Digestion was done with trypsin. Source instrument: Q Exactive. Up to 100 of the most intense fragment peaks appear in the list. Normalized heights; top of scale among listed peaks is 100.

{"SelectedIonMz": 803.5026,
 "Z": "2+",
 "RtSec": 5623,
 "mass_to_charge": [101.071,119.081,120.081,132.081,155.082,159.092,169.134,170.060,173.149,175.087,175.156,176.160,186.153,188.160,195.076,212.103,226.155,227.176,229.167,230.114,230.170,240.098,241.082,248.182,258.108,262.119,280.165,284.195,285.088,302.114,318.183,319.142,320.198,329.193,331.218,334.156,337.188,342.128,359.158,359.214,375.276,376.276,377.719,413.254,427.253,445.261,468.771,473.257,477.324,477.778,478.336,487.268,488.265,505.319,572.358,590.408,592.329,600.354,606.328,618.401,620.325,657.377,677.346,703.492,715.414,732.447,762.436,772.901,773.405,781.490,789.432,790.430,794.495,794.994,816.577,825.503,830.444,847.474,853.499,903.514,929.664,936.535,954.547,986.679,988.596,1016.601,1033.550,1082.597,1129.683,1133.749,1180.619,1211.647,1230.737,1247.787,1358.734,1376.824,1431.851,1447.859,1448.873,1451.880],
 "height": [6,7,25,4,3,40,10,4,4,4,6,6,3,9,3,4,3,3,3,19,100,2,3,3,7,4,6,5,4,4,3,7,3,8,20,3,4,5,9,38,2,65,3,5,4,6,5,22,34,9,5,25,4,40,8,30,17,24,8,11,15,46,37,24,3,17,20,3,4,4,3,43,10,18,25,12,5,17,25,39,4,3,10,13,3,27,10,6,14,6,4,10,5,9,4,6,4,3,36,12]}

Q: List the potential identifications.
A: {"(tmt)-ENFGILLLTK(tmt)": "firm, 99%"}

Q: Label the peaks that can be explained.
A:
376.276,y1
477.324,y2
590.408,y3
703.492,y4
816.577,y5
929.664,y6
986.679,y7
1133.749,y8
1247.787,y9
359.214,b1
473.257,b2
620.325,b3
677.346,b4
790.430,b5
903.514,b6
1016.601,b7
1129.683,b8
1230.737,b9
773.405,b5-NH3
331.218,a1
445.261,a2
592.329,a3
762.436,a5
794.495,p-H2O++
794.994,p-NH3++
227.176,internal-IL
262.119,internal-NF
284.195,internal-GIL
318.183,internal-FGI
319.142,internal-NFG
120.081,Imm-F
230.170,tag ion